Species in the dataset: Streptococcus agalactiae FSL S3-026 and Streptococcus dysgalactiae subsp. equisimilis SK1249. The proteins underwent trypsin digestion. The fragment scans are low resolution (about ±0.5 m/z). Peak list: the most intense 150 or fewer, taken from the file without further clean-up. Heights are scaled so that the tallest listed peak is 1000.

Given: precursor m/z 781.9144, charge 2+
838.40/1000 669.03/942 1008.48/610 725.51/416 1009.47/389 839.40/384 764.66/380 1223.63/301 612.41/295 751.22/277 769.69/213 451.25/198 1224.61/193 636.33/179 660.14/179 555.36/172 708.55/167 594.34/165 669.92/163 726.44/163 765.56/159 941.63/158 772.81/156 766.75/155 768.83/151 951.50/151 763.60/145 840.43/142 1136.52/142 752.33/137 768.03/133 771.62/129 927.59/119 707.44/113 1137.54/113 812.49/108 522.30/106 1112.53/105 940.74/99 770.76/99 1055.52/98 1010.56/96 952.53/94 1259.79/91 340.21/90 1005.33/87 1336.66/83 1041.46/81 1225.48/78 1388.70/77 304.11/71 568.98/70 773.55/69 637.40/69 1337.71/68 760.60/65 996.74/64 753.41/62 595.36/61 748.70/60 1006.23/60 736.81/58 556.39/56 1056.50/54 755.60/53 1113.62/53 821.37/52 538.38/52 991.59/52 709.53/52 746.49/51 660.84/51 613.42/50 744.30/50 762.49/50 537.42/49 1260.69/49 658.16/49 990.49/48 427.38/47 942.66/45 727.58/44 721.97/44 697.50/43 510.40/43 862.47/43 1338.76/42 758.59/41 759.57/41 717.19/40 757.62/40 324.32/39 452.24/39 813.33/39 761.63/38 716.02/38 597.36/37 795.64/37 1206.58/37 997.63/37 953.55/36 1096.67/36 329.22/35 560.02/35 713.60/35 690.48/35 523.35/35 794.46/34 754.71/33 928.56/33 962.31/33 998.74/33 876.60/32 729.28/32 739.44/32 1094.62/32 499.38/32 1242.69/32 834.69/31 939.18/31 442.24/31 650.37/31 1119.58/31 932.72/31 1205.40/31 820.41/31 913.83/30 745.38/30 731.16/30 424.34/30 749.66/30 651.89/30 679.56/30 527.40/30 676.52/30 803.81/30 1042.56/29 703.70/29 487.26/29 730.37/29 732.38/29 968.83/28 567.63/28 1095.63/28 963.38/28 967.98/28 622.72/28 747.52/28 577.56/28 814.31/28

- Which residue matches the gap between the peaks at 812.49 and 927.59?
  Subtraction gives 115.10, which matches the residue mass of aspartate (D) (115.03).

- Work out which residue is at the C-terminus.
  Arginine [R].

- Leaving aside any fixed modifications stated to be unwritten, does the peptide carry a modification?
  No.

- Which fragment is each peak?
  y2 (304.11) | y3 (451.25) | y4 (522.30) | y5 (636.33) | y6 (751.22) | y7 (838.40) | y8 (951.50) | y9 (1008.48) | y10 (1136.52) | y11 (1223.63) | y12 (1336.66) | y12^2 (669.03) | b3 (340.21) | b4 (427.38) | b5 (555.36) | b6 (612.41) | b7 (725.51) | b8 (812.49) | b9 (927.59) | b10 (1041.46) | b11 (1112.53) | b12 (1259.79) | b13 (1388.70) | y7-H2O (820.41) | y7-NH3 (821.37) | y9-H2O (990.49) | y11-NH3 (1206.58) | b5-H2O (537.42) | b5-NH3 (538.38) | b6-H2O (594.34) | b7-H2O (707.44) | b8-H2O (794.46) | b11-H2O (1094.62) | b12-NH3 (1242.69) | a5 (527.40) | parent-H2O^2 (772.81) | y3+i (452.24) | y4+i (523.35) | b5+i (556.39) | b6+i (613.42) | y5+i (637.40) | b7+i (726.44) | y6+i (752.33) | b8+i (813.33) | y7+i (839.40) | b9+i (928.56) | y8+i (952.53) | y9+i (1009.47) | b10+i (1042.56) | b11+i (1113.62) | y10+i (1137.54) | y11+i (1224.61) | b12+i (1260.69) | y12+i (1337.71)

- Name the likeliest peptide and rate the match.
  LILSQGISDNAFER
Reliability: high
Other possibilities: none in contention

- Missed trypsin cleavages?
  Count: 0.